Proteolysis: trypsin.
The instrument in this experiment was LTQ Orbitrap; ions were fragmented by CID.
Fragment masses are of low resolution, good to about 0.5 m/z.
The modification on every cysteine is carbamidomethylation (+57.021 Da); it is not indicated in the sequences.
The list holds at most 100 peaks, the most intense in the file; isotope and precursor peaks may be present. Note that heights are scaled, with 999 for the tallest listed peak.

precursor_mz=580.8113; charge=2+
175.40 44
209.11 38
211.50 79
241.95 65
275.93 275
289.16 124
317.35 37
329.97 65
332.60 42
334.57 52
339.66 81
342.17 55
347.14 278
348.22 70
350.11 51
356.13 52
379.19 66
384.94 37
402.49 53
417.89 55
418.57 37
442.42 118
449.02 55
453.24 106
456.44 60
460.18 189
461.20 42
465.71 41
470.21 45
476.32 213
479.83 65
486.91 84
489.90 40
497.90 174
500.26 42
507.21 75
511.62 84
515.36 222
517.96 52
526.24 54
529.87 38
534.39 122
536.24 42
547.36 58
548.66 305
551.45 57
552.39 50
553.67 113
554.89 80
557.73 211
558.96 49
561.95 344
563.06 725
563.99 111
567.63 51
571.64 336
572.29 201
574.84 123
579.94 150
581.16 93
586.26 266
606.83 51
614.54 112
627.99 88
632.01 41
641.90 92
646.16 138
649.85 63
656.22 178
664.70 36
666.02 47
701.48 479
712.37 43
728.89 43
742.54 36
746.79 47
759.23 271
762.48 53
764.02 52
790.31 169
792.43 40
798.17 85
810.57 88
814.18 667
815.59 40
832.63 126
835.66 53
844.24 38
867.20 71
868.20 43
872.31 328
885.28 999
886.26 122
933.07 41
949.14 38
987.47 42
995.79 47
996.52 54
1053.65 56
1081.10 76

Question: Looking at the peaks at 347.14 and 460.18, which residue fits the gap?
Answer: Gap of 113.04 observed, consistent with residue mass 113.08 for leucine or isoleucine (L/I).

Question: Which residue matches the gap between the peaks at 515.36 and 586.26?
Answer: Gap 70.90: alanine (A), residue mass 71.04.

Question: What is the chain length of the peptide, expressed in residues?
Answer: The peptide is 10 residues long.

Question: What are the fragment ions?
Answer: 289.16 y2, 515.36 y4, 586.26 y5, 701.48 y6, 814.18 y7, 885.28 y8, 275.93 b2, 347.14 b3, 460.18 b4, 646.16 b6, 759.23 b7, 872.31 b8, 996.52 y9-NH3, 329.97 b3-NH3, 571.64 precursor-H2O++, 461.20 b4 13C, 886.26 y8 13C

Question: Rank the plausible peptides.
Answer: M[Oxidation]QALDALLNR (confidence 0.99)

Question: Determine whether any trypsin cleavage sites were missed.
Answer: The peptide contains none.

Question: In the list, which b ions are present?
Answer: b2, b3, b4, b6, b7 and b8.

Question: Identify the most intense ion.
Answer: m/z 885.28, ion y8, the last 8 residues (ALDALLNR), charge 1+.

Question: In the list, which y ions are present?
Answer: y2, y4, y5, y6, y7 and y8.